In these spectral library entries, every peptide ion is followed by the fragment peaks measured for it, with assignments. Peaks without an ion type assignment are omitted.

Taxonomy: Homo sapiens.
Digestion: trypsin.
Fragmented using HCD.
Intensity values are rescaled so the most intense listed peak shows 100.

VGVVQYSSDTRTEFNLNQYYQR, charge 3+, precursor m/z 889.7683
101.071 [5.2] (Imm-Q)
120.081 [6.8] (Imm-F)
129.102 [8.5] (a(2))
136.076 [12.8] (Imm-Y)
157.097 [11.5] (b(2))
171.149 [4.8] (internal VV-CO)
175.119 [10.5] (y(1))
199.143 [2.2] (internal VV)
200.139 [2.6] (internal VQ-CO)
228.134 [14.0] (internal VQ)
256.165 [38.1] (b(3))
264.134 [2.7] (internal QY-CO)
286.150 [2.9] (y(2)-NH3)
292.129 [3.6] (internal QY)
303.177 [2.3] (y(2))
327.239 [8.0] (a(4))
355.234 [5.2] (b(4))
384.225 [4.0] (internal GVVQ)
466.238 [3.5] (y(3))
488.248 [2.1] (internal TRTE)
629.306 [4.5] (y(4))
757.359 [3.5] (y(5))
858.413 [6.3] (y(13)-NH3^2)
866.924 [100.0] (y(13)^2)
871.403 [7.0] (y(6))
915.434 [2.6] (y(14)-H2O^2)
924.438 [7.2] (y(14)^2)
967.958 [4.3] (y(15)^2)
968.457 [6.5] (y(15)^2 M+1)
984.494 [3.5] (y(7))
1002.960 [2.3] (y(16)-NH3^2)
1011.471 [14.6] (y(16)^2)
1084.493 [3.7] (y(17)-NH3^2)
1093.003 [20.6] (y(17)^2)
1098.530 [3.6] (y(8))
1148.029 [3.8] (y(18)-H2O^2)
1148.520 [12.3] (y(18)-NH3^2)
1157.030 [11.3] (y(18)^2)
1206.571 [8.2] (y(19)^2)
1245.604 [5.0] (y(9))
1284.611 [2.6] (y(21)^2)
1475.692 [3.1] (y(11))
Certainty: 99%

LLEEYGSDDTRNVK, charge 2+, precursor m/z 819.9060
102.056 [5.1] (Imm-E)
129.103 [11.3] (y(1)-H2O)
130.087 [7.9] (y(1)-NH3)
136.076 [21.9] (Imm-Y)
147.113 [31.9] (y(1))
199.181 [91.2] (a(2))
215.140 [5.6] (internal LE-CO)
227.176 [100.0] (b(2))
243.134 [21.4] (internal LE)
259.093 [11.6] (internal EE)
356.220 [25.6] (b(3))
372.180 [6.6] (internal LEE)
422.155 [8.2] (internal EEY)
485.262 [19.5] (b(4))
577.778 [10.4] (y(10)^2)
617.372 [48.5] (y(5))
642.299 [22.4] (y(11)^2)
697.808 [7.6] (y(12)-H2O^2)
706.820 [21.8] (y(12)^2)
732.401 [8.2] (y(6))
763.360 [8.0] (y(13)^2)
810.893 [7.5] (prec-H2O^2)
811.401 [20.5] (prec-NH3^2)
847.436 [7.4] (y(7))
934.459 [20.1] (y(8))
991.480 [58.0] (y(9))
1137.519 [6.8] (y(10)-NH3)
1154.538 [31.1] (y(10))
1283.593 [18.8] (y(11))
Certainty: 99%

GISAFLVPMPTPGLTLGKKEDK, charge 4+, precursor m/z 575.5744
104.053 [9.3] (Imm-M)
120.081 [51.9] (Imm-F)
129.103 [15.2] (y(1)-H2O)
143.118 [95.3] (a(2))
147.113 [8.0] (y(1))
153.102 [33.9] (b(2)-H2O)
155.082 [7.3] (internal PG)
171.113 [45.3] (b(2))
199.108 [19.4] (internal PT)
201.106 [51.5] (internal PM-CO)
219.113 [7.6] (internal AF)
229.100 [28.0] (internal PM)
233.165 [11.9] (internal FL-CO)
240.135 [9.4] (b(3)-H2O)
261.160 [13.7] (internal FL)
262.140 [11.2] (y(2))
306.145 [36.9] (internal SAF)
311.171 [12.3] (b(4)-H2O)
369.214 [7.5] (internal TPGL)
419.229 [22.0] (internal ISAF)
448.257 [7.4] (a(5))
458.240 [12.3] (b(5)-H2O)
476.250 [17.7] (b(5))
584.342 [15.4] (y(11)-H2O^2)
589.336 [14.0] (b(6))
593.346 [96.0] (y(11)^2)
643.869 [10.7] (y(12)^2)
670.391 [9.3] (b(7)-H2O)
683.391 [22.8] (y(13)-H2O^2)
688.404 [9.7] (b(7))
692.397 [100.0] (y(13)^2)
704.394 [10.2] (y(6))
757.919 [12.2] (y(14)^2)
806.442 [43.8] (y(15)^2)
918.522 [10.7] (y(8))
1185.682 [34.0] (y(11))
1383.786 [15.0] (y(13))
Certainty: 99%